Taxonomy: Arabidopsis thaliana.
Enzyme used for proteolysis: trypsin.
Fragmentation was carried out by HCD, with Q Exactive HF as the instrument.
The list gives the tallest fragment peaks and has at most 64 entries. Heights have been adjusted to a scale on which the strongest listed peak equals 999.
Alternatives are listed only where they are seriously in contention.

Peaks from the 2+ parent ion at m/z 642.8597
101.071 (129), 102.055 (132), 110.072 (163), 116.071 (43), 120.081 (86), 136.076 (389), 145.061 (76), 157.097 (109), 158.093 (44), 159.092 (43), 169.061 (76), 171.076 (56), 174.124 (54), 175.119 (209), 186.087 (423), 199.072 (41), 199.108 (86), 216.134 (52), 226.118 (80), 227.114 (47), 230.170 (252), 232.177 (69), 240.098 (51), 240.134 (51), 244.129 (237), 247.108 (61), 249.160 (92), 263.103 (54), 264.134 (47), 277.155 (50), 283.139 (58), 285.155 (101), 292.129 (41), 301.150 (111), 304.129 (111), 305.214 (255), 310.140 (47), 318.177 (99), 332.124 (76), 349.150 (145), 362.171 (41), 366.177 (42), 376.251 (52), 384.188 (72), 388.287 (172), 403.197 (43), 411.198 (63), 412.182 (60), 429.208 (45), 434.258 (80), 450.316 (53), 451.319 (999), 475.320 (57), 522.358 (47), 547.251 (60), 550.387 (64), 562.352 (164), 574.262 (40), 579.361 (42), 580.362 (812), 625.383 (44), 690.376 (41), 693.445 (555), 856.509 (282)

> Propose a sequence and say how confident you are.
SGVGQYLEK[+304.2071] [0.99]

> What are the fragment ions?
y1 (451.319), y2 (580.362), y3 (693.445), y4 (856.509), b2 (145.061), b3 (244.129), b4 (301.150), b5 (429.208), y2-H2O (562.352), b3-H2O (226.118), b4-H2O (283.139), b5-H2O (411.198), b5-NH3 (412.182), b6-H2O (574.262), a3 (216.134), int(GV) (157.097), int(GQ-CO) (158.093), int(GQ) (186.087), int(YL-CO) (249.160), int(QY-CO) (264.134), int(YL) (277.155), int(VGQ) (285.155), int(QY) (292.129), int(GQY) (349.150), imm. Q (101.071), imm. E (102.055), imm. Y (136.076), cleaved tag (305.214)

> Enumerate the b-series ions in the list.
b2, b3, b4 and b5.

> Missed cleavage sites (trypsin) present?
Missed sites: 0.

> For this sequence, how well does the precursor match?
Calculated m/z: 642.8596; error: +0.2 ppm.